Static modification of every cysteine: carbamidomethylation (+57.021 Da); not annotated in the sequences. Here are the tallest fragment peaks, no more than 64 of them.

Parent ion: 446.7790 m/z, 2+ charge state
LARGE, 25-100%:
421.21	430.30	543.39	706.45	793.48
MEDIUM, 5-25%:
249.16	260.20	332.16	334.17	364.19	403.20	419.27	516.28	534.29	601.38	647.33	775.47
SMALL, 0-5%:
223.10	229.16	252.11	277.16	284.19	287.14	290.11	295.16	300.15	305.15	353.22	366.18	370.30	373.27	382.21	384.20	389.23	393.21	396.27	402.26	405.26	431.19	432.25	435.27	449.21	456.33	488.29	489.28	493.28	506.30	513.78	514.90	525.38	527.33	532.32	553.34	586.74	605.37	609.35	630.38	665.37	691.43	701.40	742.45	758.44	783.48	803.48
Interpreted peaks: {"y2 +IK": 260.20, "y4 +GI": 430.30, "y5 +I": 543.39, "y6 +Y": 706.45, "y7 +S": 793.48, "y7-H2O": 775.47, "b3-H2O": 332.16, "int(YIG)": 334.17, "int(SYIG)": 421.21}
Putative peptide: VSYIGIIK
Confidence in the match: 0.99
Share of listed intensity explained: 61% | Backbone bonds with an ion: 5 of 7 | Protein match: Putative NADPH-quinone reductase (Modulator of drug activity B) (SAMN05444388_1021, A0A1M5IAZ4) | Protein's organism: Flavobacterium johnsoniae | Observed mass: 891.543 Da | Order not fixed by the main ion series: G5-I6, I7-K8

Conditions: The sample was taken from Flavobacterium johnsoniae. Protein digestion was performed with trypsin. Instrument used: timsTOF Pro.